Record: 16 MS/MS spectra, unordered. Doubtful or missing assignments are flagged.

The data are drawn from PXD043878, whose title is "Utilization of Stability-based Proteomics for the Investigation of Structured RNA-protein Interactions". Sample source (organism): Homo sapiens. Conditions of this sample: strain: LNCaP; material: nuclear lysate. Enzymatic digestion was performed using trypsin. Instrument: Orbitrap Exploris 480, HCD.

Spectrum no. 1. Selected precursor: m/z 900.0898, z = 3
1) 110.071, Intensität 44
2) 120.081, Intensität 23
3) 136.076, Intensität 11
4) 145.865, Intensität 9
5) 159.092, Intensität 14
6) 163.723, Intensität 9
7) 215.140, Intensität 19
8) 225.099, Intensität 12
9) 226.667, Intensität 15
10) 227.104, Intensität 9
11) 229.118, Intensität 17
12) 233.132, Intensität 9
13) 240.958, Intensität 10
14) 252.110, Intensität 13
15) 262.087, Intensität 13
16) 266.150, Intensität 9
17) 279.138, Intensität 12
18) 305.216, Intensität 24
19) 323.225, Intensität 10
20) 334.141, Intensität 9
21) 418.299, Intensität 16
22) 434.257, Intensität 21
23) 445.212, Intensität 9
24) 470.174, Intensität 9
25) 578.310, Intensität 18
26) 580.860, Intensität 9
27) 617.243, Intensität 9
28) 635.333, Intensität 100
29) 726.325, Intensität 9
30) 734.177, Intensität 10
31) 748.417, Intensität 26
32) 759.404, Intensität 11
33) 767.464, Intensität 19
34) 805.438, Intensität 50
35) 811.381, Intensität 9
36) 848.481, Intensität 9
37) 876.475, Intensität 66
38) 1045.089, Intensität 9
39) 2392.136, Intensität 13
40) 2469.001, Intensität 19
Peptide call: [+304.2071]-EGSGIGAIDSNLDWSHNFTNM[+15.9949]L 0.90
Modified residues: a TMTpro tag on the N-terminus and oxidation on M21 | Molecular formula: C110[13C]7H177N29[15N]2O40S | Theoretical neutral mass: 2697.2665 Da | Explained intensity: 66% | Source protein: Citrate synthase, mitochondrial (CS, O75390) | Location: 223-244 | Order taken from the database: G2-S3, I8-N20, M21-L22
Annotation: y2 279.138, b1 434.257, b3 578.310, b4 635.333, b5 748.417, b6 805.438, b7 876.475, y2-CH4SO 215.140, a7 848.481, internal-SH 225.099, internal-ID 229.118, internal-HN 252.110, internal-NM[+15.9949] 262.087, immonium H 110.071, immonium F 120.081, immonium W 159.092, tag ion 305.216

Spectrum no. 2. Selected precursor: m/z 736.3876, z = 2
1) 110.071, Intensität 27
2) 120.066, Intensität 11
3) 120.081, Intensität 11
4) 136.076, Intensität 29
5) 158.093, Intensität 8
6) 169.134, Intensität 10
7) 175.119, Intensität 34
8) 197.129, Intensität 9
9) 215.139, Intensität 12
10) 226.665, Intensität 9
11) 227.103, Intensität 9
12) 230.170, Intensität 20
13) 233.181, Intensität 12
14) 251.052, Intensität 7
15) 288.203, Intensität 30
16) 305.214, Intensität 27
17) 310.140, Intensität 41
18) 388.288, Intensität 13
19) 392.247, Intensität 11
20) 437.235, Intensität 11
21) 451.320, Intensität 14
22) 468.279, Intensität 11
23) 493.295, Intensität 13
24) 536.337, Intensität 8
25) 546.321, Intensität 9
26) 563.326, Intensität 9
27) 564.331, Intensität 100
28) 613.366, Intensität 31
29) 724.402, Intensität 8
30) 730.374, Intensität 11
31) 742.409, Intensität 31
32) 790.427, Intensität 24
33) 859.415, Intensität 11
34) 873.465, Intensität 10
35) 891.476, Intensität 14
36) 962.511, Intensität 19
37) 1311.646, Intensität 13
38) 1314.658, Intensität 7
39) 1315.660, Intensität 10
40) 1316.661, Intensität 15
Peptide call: [+304.2071]-YFDEPVELR 0.99
Modified residues: a TMTpro tag on the N-terminus | Molecular formula: C62[13C]7H103N13[15N]2O20 | Theoretical neutral mass: 1470.7679 Da | Explained intensity: 34% | Source protein: ADP-ribosylation factor GTPase-activating protein 3 (ARFGAP3, Q9NP61) | Location: 356-364 | Order taken from the database: F2-D3, P5-E7
Annotation: y1 175.119, y2 288.203, y5 613.366, y6 742.409, b1 468.279, b3 730.374, b4 859.415, y1-NH3 158.093, y6-H2O 724.402, immonium F 120.081, immonium Y 136.076, tag ion 305.214

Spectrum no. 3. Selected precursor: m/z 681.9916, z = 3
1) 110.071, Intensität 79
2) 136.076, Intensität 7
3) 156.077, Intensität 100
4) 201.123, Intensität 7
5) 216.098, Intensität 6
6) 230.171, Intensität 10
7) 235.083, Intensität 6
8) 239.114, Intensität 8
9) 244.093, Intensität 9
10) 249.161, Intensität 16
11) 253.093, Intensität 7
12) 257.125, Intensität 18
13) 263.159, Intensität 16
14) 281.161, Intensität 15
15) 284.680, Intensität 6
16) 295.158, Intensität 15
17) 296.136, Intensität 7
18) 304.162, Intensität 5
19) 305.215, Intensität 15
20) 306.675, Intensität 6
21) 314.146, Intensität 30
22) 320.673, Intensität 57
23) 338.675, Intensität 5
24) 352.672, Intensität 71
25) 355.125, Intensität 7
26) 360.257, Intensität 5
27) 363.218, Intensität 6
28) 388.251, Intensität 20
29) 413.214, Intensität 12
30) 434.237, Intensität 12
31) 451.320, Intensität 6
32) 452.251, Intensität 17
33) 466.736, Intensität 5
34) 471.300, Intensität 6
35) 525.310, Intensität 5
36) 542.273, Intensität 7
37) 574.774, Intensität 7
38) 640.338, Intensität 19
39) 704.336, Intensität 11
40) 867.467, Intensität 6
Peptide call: [+304.2071]-M[+15.9949]HDLNTDQENLVGTH 0.99
Modified residues: a TMTpro tag on the N-terminus and oxidation on M1 | Molecular formula: C78[13C]7H135N23[15N]2O31S | Theoretical neutral mass: 2042.9652 Da | Explained intensity: 73% | Source protein: Mitotic checkpoint protein BUB3 (BUB3, O43684) | Location: 81-95 | Order taken from the database: L4-E9, N10-L11
Annotation: y1 156.077, y2 257.125, y3 314.146, y4 413.214, y6 640.338, y6^2+ 320.673, b1 452.251, b2^2+ 295.158, b3 704.336, b3^2+ 352.672, y2-H2O 239.114, y3-H2O 296.136, b2-CH4SO 525.310, b5-CH4SO 867.467, internal-NT 216.098, internal-DQ 244.093, internal-HD 253.093, immonium H 110.071, tag ion 305.215

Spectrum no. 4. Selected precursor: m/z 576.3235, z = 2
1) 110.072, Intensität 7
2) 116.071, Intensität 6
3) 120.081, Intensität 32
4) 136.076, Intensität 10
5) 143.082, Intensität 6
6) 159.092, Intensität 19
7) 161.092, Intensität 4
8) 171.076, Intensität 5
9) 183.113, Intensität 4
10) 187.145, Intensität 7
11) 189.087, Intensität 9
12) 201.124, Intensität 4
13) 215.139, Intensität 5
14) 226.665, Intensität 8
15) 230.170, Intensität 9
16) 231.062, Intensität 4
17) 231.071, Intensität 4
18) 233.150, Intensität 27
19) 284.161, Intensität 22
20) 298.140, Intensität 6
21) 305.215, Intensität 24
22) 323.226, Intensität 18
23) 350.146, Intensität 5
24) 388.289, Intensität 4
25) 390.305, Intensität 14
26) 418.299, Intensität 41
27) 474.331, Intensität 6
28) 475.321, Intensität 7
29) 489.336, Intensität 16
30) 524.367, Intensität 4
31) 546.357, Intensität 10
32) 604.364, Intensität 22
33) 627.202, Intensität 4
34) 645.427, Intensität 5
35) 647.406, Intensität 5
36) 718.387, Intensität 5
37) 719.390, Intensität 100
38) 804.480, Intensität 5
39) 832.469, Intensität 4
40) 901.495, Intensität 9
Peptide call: [+304.2071]-LADDLSTL 0.99
Modified residues: a TMTpro tag on the N-terminus | Molecular formula: C44[13C]7H87N9[15N]2O18 | Theoretical neutral mass: 1150.6406 Da | Explained intensity: 58% | Source protein: Nuclear mitotic apparatus protein 1 (NUMA1, Q14980) | Location: 898-905 | Order taken from the database: T7-L8
Annotation: y2 233.150, b1 418.299, b2 489.336, b3 604.364, b4 719.390, b5 832.469, y2-H2O 215.139, b6-H2O 901.495, a1 390.305, a5 804.480, internal-ST-CO 161.092, internal-ST-H2O 171.076, internal-LS-H2O 183.113, internal-ST 189.087, internal-LS 201.124, internal-DD 231.062, tag ion 305.215

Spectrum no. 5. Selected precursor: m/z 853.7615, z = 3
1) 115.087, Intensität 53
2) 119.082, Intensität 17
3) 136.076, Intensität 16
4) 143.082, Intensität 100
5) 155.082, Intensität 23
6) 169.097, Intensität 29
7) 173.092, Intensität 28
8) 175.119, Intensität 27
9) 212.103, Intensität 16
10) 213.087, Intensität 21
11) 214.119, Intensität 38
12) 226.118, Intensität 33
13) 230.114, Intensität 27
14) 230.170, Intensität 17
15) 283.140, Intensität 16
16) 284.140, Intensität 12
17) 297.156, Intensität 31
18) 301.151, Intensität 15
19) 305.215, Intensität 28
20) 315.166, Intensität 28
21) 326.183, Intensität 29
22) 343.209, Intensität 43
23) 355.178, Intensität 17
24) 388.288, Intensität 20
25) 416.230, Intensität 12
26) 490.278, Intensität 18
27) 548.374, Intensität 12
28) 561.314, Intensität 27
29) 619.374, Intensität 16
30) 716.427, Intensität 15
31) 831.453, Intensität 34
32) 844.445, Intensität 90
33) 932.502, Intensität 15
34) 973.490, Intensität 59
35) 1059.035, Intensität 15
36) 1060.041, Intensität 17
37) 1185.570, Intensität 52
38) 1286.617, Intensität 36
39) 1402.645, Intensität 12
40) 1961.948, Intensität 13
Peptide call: AAATQPDAK[+304.2071]DTPDEPWAFPAR 0.99
Modified residues: a TMTpro tag on K9 | Molecular formula: C108[13C]7H172N28[15N]2O36 | Theoretical neutral mass: 2558.2726 Da | Explained intensity: 88% | Source protein: Staphylococcal nuclease domain-containing protein 1 (SND1, Q7KZF4) | Location: 63-83 | Order taken from the database: P6-D10, P12-D13, P15-W16, P19-A20
Annotation: y1 175.119, y3 343.209, y4 490.278, y5 561.314, y7 844.445, y8 973.490, y10 1185.570, y11 1286.617, y16^2+ 1059.035, b2 143.082, b3 214.119, b4 315.166, y3-NH3 326.183, b4-H2O 297.156, a2 115.087, internal-AT-H2O 155.082, internal-PA 169.097, internal-AT 173.092, internal-TQ-H2O 212.103, internal-PD 213.087, internal-QP 226.118, internal-TQ 230.114, internal-ATQ-H2O 283.140, internal-PW 284.140, internal-ATQ 301.151, internal-PWA 355.178, internal-DAK[+304.2071] 619.374, internal-PDAK[+304.2071] 716.427, internal-PDAK[+304.2071]D 831.453, internal-PDAK[+304.2071]DT 932.502, tag ion 305.215

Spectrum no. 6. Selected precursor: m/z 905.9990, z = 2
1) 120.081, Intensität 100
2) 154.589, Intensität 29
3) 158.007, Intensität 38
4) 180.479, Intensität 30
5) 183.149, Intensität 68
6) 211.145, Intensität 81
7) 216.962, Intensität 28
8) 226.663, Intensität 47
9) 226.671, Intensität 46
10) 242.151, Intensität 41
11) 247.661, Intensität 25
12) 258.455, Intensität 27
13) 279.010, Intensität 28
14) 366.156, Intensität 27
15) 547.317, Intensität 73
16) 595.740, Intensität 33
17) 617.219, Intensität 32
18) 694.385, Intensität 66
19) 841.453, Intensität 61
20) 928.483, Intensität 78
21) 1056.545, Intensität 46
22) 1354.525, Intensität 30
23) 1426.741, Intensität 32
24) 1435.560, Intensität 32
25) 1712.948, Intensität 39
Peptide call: [+304.2071]-QNFFSQTPILQAL 0.65
Annotation: b2 547.317, b3 694.385, b4 841.453, b5 928.483, b6 1056.545, immonium F 120.081

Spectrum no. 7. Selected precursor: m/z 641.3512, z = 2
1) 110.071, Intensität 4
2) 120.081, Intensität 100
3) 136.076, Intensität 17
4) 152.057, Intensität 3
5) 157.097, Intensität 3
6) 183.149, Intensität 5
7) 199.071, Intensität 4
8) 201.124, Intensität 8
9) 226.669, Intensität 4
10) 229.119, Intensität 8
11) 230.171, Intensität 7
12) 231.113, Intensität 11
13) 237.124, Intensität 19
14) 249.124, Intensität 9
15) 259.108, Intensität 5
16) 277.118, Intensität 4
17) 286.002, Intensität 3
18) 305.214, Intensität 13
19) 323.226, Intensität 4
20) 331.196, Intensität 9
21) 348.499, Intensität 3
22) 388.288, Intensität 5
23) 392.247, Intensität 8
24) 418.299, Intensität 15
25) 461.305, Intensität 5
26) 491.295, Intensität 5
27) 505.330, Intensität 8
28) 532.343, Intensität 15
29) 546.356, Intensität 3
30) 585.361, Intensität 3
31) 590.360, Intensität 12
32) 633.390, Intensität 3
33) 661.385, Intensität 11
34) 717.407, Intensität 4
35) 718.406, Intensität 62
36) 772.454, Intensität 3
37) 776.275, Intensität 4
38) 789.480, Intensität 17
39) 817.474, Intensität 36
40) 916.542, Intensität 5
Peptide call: [+304.2071]-LNEGVVEFA 0.99
Modified residues: a TMTpro tag on the N-terminus | Molecular formula: C52[13C]7H93N11[15N]2O18 | Theoretical neutral mass: 1280.6937 Da | Explained intensity: 71% | Source protein: Serine/arginine-rich splicing factor 5 (SRSF5, Q13243) | Location: 144-152 | Order taken from the database: F8-A9
Annotation: y2 237.124, b1 418.299, b2 532.343, b3 661.385, b4 718.406, b5 817.474, b6 916.542, a3 633.390, a5 789.480, internal-GV 157.097, internal-VE-CO 201.124, internal-VE 229.119, internal-EF-CO 249.124, internal-EF-H2O 259.108, internal-EF 277.118, immonium F 120.081, tag ion 305.214

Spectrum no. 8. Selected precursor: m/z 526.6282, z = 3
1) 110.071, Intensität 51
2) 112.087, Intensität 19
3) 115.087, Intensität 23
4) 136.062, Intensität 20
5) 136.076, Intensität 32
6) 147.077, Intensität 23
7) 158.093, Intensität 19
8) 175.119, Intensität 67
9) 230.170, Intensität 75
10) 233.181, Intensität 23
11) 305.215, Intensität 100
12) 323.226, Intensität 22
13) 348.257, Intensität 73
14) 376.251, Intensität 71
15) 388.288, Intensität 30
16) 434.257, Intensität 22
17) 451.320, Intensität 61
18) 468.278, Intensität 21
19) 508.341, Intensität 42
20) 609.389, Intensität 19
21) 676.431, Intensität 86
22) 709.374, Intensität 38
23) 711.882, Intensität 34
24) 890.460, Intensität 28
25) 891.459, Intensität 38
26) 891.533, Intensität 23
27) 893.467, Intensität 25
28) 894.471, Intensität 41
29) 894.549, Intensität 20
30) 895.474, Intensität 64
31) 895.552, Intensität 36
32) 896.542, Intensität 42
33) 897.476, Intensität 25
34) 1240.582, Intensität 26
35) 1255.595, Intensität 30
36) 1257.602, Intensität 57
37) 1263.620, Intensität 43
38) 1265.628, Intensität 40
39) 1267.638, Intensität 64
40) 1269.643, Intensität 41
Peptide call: [+304.2071]-YTDRETGK[+304.2071] 0.90
Modified residues: a TMTpro tag on the N-terminus and a TMTpro tag on K8 | Molecular formula: C56[13C]14H114N14[15N]4O22 | Theoretical neutral mass: 1576.8706 Da | Explained intensity: 18% | Source protein: RNA-binding protein FUS (FUS, P35637) | Location: 325-332 | Order taken from the database: T2-E5
Annotation: y1 451.320, y2 508.341, y3 609.389, b1 468.278, immonium R-NH3 112.087, immonium Y 136.076, tag ion 305.215

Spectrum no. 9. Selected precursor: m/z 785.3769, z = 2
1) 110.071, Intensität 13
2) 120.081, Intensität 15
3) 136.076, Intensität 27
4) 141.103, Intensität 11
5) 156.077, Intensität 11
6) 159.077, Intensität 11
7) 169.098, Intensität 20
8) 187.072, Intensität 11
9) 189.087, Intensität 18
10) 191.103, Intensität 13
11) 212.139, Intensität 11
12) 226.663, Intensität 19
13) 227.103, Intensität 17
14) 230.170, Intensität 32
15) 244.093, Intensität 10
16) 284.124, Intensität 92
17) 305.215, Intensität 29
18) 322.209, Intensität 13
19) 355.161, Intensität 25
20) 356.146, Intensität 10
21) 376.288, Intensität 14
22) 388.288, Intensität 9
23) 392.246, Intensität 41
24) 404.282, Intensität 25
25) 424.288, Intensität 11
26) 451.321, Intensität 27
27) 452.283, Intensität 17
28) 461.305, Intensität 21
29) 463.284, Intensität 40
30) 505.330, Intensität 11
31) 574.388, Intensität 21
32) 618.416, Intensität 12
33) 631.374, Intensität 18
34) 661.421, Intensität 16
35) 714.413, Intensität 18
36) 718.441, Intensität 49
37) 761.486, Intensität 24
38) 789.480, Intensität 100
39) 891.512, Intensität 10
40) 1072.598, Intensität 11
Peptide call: [+304.2071]-VGLSGAPADAC[+45.9877]STA 0.99
Modified residues: a TMTpro tag on the N-terminus and methylthio (MMTS) blocking on C11 | Molecular formula: C58[13C]7H109N15[15N]2O23S2 | Theoretical neutral mass: 1568.7499 Da | Explained intensity: 49% | Source protein: N-acylneuraminate cytidylyltransferase (CMAS, Q8NFW8) | Location: 384-397 | Order taken from the database: P7-D9, A10-S12, T13-A14
Annotation: y2 191.103, b1 404.282, b2 461.305, b3 574.388, b4 661.421, b5 718.441, b6 789.480, b9 1072.598, a1 376.288, a6 761.486, internal-PAD 284.124, internal-APAD 355.161, tag ion 305.215

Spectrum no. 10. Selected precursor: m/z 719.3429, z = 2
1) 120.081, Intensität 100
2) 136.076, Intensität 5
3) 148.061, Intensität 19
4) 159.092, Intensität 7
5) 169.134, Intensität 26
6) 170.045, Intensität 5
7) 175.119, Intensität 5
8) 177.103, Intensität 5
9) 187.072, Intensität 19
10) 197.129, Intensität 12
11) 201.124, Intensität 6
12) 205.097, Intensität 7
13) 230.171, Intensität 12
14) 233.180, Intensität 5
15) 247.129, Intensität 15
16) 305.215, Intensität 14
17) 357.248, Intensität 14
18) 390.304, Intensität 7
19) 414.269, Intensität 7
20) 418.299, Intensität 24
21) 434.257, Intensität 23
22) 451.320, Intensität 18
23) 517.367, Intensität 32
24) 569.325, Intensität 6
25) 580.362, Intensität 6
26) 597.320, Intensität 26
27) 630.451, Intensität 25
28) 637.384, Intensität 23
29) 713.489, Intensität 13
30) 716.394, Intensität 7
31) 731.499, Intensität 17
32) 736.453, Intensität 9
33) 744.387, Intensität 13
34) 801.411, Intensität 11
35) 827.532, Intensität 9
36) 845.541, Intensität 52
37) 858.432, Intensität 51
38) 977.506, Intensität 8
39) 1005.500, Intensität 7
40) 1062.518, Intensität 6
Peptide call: [+304.2071]-EYFGGFGEVE 0.99
Modified residues: a TMTpro tag on the N-terminus | Molecular formula: C61[13C]7H93N11[15N]2O21 | Theoretical neutral mass: 1436.6785 Da | Explained intensity: 51% | Source protein: Heterogeneous nuclear ribonucleoprotein D0 (HNRNPD, Q14103) | Location: 200-209 | Order taken from the database: none
Annotation: y1 148.061, y2 247.129, b1 434.257, b2 597.320, b3 744.387, b4 801.411, b5 858.432, b6 1005.500, b7 1062.518, a2 569.325, a3 716.394, a6 977.506, internal-FG-CO 177.103, internal-GE 187.072, internal-FG 205.097, immonium F 120.081, immonium Y 136.076, tag ion 305.215

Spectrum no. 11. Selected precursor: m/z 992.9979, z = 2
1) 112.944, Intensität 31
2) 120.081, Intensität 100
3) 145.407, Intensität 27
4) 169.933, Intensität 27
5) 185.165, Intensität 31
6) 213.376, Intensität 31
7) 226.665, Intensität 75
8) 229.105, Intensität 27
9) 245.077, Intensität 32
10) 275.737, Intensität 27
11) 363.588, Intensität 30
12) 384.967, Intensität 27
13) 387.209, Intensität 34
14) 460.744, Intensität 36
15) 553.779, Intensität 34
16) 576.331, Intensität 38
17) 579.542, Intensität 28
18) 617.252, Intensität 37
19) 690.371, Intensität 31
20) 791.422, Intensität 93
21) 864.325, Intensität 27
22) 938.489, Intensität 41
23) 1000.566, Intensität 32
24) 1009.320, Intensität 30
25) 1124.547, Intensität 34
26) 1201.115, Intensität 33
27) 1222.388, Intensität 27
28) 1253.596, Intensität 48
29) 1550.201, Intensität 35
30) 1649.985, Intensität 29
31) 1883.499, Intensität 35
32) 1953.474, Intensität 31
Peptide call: [+304.2071]-GVDNTFADELVELSTA 0.85
Modified residues: a TMTpro tag on the N-terminus | Molecular formula: C80[13C]7H138N18[15N]2O32 | Theoretical neutral mass: 1983.9962 Da | Explained intensity: 32% | Source protein: Complement component 1 Q subcomponent-binding protein, mitochondrial (C1QBP, Q07021) | Location: 247-262 | Order taken from the database: G1-D3, A7-D8, L10-A16
Annotation: b3 576.331, b4 690.371, b5 791.422, b6 938.489, b8 1124.547, b9 1253.596, immonium F 120.081

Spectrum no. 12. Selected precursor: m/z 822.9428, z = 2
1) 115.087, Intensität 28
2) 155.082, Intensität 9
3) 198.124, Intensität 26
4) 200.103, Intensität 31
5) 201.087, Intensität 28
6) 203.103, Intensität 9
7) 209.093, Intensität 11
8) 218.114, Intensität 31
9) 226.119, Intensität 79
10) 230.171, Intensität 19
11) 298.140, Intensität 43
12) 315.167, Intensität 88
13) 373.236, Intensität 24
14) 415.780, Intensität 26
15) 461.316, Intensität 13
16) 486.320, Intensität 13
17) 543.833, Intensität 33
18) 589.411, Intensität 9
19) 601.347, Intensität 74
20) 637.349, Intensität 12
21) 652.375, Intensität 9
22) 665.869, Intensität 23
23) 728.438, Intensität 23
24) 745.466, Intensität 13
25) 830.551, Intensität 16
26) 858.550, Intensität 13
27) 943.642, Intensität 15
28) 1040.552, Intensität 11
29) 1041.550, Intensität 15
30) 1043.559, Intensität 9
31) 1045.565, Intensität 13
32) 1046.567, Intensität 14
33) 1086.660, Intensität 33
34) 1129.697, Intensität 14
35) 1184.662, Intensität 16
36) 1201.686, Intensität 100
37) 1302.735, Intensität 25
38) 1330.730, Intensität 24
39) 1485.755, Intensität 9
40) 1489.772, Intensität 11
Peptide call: [+304.2071]-RGVQIIDDEPQA 0.99
Modified residues: a TMTpro tag on the N-terminus | Molecular formula: C64[13C]7H118N18[15N]2O24 | Theoretical neutral mass: 1643.8803 Da | Explained intensity: 75% | Source protein: Ras-related protein Rab-21 (RAB21, Q9UL25) | Location: 203-214 | Order taken from the database: G2-Q4, Q11-A12
Annotation: y2 218.114, y3 315.167, b1 461.316, b4 745.466, b5 858.550, b6^2+ 486.320, b7 1086.660, b7^2+ 543.833, b8 1201.686, b8^2+ 601.347, b9 1330.730, b9^2+ 665.869, y2-H2O 200.103, y2-NH3 201.087, y3-NH3 298.140, b4-NH3 728.438, b8-NH3 1184.662, a3 589.411, a5 830.551, a9 1302.735, internal-PQ-CO 198.124, internal-PQ 226.119

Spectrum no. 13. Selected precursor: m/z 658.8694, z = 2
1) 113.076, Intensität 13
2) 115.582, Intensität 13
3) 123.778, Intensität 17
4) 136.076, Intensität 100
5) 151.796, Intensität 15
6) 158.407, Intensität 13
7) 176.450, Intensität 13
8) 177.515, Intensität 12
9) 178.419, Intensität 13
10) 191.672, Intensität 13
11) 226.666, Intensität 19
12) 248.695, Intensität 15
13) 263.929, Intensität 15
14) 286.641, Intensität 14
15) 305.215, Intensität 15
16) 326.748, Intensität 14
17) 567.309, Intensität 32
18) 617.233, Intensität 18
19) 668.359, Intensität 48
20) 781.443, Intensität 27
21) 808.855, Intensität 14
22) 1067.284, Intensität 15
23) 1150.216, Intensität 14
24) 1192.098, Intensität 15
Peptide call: [+304.2071]-FDTIYQIL 0.30
Annotation: b2 567.309, b3 668.359, b4 781.443, immonium Y 136.076, tag ion 305.215

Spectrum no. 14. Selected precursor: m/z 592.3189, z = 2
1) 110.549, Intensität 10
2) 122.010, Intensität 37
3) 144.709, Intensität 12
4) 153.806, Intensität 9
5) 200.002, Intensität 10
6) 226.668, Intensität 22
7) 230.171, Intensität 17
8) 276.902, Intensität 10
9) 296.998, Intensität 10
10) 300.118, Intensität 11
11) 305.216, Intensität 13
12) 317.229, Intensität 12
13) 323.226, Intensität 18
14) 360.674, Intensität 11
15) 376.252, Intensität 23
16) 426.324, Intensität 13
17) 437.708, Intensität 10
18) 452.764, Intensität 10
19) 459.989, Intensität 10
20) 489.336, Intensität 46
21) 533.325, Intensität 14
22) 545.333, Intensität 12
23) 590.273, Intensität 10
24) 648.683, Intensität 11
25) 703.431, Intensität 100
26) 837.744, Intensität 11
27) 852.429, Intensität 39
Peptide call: [+304.2071]-AIVDC[+45.9877]IIS 0.90
Modified residues: a TMTpro tag on the N-terminus and methylthio (MMTS) blocking on C5 | Molecular formula: C45[13C]7H91N9[15N]2O15S2 | Theoretical neutral mass: 1182.6313 Da | Explained intensity: 43% | Order taken from the database: V3-D4, I6-S8
Annotation: b1 376.252, b2 489.336, b4 703.431, b5 852.429, tag ion 305.216

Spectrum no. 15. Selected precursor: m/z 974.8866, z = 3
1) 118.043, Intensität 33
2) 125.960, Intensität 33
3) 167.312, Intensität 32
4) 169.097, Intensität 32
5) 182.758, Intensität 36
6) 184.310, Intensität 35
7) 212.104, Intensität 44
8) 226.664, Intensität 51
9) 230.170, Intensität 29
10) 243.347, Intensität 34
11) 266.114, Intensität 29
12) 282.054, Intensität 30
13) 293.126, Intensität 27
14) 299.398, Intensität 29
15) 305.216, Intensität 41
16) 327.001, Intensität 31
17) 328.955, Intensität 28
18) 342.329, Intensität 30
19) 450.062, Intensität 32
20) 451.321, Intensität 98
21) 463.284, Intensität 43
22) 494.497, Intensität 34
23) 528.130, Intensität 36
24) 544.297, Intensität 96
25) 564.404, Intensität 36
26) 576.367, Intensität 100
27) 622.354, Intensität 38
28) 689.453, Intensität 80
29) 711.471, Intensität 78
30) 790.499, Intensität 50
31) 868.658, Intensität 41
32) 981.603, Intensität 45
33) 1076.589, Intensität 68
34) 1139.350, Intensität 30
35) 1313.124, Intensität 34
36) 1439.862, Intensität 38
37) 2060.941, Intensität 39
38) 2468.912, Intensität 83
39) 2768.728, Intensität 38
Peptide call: [+304.2071]-SAIITNDGIGINPAQTAGNVFLK[+304.2071] 0.90
Modified residues: a TMTpro tag on the N-terminus and a TMTpro tag on K23 | Molecular formula: C118[13C]14H218N30[15N]4O39 | Theoretical neutral mass: 2921.6472 Da | Explained intensity: 37% | Source protein: Ubiquitin-fold modifier 1 (UFM1, P61960) | Location: 47-69 | Order taken from the database: S1-A2, N6-G8, I9-A17, G18-V20
Annotation: y1 451.321, y2 564.404, y3 711.471, y6 981.603, b2 463.284, b3 576.367, b4 689.453, b5 790.499, b8 1076.589, tag ion 305.216

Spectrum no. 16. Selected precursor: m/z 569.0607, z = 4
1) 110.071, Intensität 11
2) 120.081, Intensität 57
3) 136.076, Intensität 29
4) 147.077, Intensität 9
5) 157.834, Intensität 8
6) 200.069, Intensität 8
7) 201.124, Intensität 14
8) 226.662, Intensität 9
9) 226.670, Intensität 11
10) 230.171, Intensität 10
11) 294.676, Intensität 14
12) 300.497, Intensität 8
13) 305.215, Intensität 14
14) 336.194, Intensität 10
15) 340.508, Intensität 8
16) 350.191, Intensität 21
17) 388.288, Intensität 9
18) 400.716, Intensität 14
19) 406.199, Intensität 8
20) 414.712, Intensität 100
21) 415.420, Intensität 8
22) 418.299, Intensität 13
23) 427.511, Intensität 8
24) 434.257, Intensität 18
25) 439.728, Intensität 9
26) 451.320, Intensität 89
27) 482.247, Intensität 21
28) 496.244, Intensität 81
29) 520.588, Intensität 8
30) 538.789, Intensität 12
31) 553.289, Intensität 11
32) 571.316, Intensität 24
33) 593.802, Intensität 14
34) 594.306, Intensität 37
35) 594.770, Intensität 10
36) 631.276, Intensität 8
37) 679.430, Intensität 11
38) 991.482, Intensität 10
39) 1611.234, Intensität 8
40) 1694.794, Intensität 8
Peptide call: [+304.2071]-EHQEYITFLEDLK[+304.2071] 0.99
Modified residues: a TMTpro tag on the N-terminus and a TMTpro tag on K13 | Molecular formula: C92[13C]14H163N19[15N]4O31 | Theoretical neutral mass: 2272.2236 Da | Explained intensity: 65% | Source protein: Complement component 1 Q subcomponent-binding protein, mitochondrial (C1QBP, Q07021) | Location: 264-276 | Order taken from the database: I6-E10, D11-L12
Annotation: y1 451.320, y3 679.430, b1 434.257, b2 571.316, b3^2+ 350.191, b4^2+ 414.712, b5 991.482, b5^2+ 496.244, b4-NH3^2+ 406.199, b7-H2O^2+ 594.306, immonium H 110.071, immonium F 120.081, immonium Y 136.076, tag ion 305.215